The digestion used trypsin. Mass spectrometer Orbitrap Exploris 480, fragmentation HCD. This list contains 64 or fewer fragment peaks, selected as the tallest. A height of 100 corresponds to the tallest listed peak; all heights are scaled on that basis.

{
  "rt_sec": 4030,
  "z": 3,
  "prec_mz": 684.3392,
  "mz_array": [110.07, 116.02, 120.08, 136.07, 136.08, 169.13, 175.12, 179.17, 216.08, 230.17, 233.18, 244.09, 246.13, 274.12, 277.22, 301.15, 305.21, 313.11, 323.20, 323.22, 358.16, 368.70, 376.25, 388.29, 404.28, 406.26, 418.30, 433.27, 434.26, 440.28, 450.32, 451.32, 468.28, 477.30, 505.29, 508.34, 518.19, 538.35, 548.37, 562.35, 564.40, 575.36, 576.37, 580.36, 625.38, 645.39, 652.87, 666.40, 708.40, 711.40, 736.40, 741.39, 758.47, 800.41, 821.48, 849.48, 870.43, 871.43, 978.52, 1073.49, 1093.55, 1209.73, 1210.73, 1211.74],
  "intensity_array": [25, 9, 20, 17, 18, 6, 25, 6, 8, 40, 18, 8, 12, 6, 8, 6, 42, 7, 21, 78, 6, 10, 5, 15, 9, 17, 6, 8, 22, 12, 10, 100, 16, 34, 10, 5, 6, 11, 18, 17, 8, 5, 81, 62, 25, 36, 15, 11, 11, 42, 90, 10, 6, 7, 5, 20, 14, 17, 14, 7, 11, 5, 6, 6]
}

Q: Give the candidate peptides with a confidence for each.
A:
* [+304.2071]-TAVC[+57.0215]IEN[+0.9840]SC[+57.0215]MEK[+304.2071] (confident)

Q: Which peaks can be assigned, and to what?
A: int C[+57.0215]I-CO 246.13 | int C[+57.0215]I 274.12 | whole tag 305.21 | int IEN[+0.9840] 358.16 | b1 406.26 | y1 451.32 | b2 477.30 | int C[+57.0215]IEN[+0.9840] 518.19 | a3 548.37 | y2-H2O 562.35 | b3 576.37 | y2 580.36 | a4 708.40 | y3 711.40 | b4 736.40 | a5 821.48 | b5 849.48 | y4 871.43 | b6 978.52 | y6 1073.49 | b7 1093.55

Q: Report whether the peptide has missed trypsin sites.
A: It has none.

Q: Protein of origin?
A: Periostin (POSTN, Q15063), residues 464 to 475.

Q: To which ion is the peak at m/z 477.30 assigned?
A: m/z 477.30 represents b2, namely the first 2 residues (TA), charge 1+.